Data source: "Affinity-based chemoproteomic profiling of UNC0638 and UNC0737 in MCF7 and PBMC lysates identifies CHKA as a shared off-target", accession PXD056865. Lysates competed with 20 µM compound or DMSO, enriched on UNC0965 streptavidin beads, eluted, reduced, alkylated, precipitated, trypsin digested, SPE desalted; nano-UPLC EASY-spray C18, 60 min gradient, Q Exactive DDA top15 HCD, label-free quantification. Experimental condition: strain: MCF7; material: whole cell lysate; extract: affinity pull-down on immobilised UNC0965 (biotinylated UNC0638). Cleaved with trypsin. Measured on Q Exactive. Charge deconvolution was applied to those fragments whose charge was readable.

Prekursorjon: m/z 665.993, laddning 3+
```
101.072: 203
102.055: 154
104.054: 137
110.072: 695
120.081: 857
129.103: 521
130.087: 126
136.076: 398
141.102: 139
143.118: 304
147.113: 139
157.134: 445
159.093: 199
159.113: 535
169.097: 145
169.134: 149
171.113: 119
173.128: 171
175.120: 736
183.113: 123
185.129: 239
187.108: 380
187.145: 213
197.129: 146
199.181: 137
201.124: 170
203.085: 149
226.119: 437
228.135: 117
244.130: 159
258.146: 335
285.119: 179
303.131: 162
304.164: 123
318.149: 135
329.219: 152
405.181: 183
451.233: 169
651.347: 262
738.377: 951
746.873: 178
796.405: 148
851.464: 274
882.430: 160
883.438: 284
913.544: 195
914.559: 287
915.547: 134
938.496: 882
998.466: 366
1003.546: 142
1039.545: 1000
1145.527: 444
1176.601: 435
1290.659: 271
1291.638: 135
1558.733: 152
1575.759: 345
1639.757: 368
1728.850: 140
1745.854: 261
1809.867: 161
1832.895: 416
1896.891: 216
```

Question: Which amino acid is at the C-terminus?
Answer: It is arginine (R).

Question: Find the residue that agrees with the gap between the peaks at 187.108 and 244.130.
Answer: The gap comes to 57.022. The residue that fits is glycine (G), residue mass 57.021.

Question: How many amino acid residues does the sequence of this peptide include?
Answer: It contains 18 residues.

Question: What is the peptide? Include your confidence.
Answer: VSGLM[Oxidation]MANHTSISSLFER
P(correct): 90%
Also possible: VSGLMM[Oxidation]ANHTSISSLFER (10%)

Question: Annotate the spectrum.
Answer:
mz,ion
102.055,immonium E
104.054,immonium M
110.072,immonium H
120.081,immonium F
143.118,internal-GL-CO
159.113,a2
169.097,b2-H2O
171.113,internal-GL
173.128,internal-SI-CO
175.120,y1
183.113,internal-SI-H2O
187.108,b2
201.124,internal-SI
203.085,internal-MA
226.119,y3^2+
244.130,b3
258.146,internal-SGL
304.164,y2
318.149,internal-GLM[Oxidation]
405.181,internal-SGLM[Oxidation]
451.233,y3
651.347,y5
738.377,y6
746.873,y13^2+
851.464,y7
938.496,y8
1039.545,y9
1176.601,y10
1290.659,y11
1575.759,y14-CH4SO
1639.757,y14
1809.867,y16
1832.895,y17-CH4SO
1896.891,y17

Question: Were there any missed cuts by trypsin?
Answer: No site was missed.

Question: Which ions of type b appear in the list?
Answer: b2 and b3.

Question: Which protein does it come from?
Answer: Tubulin gamma-1 chain (TUBG1, P23258), residues 373 to 390.